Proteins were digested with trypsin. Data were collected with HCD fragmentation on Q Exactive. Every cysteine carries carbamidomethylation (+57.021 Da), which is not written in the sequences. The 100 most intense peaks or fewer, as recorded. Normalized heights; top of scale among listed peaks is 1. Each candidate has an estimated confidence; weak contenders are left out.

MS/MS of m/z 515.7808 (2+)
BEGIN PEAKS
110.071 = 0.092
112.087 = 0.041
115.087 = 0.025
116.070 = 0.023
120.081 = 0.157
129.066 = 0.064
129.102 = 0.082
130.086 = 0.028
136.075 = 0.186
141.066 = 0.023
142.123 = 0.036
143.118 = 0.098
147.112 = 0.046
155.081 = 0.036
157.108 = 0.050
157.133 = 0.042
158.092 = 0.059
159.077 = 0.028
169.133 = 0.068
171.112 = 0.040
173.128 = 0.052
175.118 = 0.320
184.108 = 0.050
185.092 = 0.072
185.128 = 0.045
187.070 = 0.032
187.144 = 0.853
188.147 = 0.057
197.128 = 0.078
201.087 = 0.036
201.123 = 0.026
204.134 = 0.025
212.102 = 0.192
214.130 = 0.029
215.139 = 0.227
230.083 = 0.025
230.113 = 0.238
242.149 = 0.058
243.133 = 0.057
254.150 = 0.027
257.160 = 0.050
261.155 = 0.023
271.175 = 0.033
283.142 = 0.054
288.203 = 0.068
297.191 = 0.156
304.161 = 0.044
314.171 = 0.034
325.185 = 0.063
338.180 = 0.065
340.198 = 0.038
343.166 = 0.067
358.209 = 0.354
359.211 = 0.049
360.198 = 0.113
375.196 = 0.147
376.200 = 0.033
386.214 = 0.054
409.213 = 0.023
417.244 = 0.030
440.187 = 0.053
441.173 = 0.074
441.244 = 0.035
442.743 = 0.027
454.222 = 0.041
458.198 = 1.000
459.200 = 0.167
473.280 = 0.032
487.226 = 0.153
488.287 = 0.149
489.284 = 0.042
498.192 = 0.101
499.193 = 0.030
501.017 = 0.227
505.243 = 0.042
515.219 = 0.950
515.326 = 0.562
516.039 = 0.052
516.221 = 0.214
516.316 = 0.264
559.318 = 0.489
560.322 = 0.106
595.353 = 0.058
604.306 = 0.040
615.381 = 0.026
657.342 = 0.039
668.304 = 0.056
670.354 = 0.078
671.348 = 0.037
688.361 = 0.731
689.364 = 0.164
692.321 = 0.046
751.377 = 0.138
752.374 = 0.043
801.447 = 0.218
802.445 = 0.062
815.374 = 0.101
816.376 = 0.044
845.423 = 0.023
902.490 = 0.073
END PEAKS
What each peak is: 175.118 y1, 304.161 y2, 375.196 y3, 488.287 y4, 559.318 y5, 688.361 y6, 801.447 y7, 902.490 y8, 129.066 b2, 230.113 b3, 157.108 y1-H2O, 158.092 y1-NH3, 670.354 y6-H2O, 442.743 y8-H2O++, 212.102 b3-H2O, 325.185 b4-H2O, 314.171 int LEA, 112.087 immonium R-NH3, 376.200 y3 isotope, 560.322 y5 isotope, 689.364 y6 isotope, 802.445 y7 isotope
Leading candidate: GATLEALAER (confidence 0.99)
Modified residues: none | Monoisotopic mass: 1029.5455 Da | Precursor mass error: +1.5 ppm | Intensity explained: 28% | Observed mass: 1029.547 Da | Stretches of unproven order: G1-A2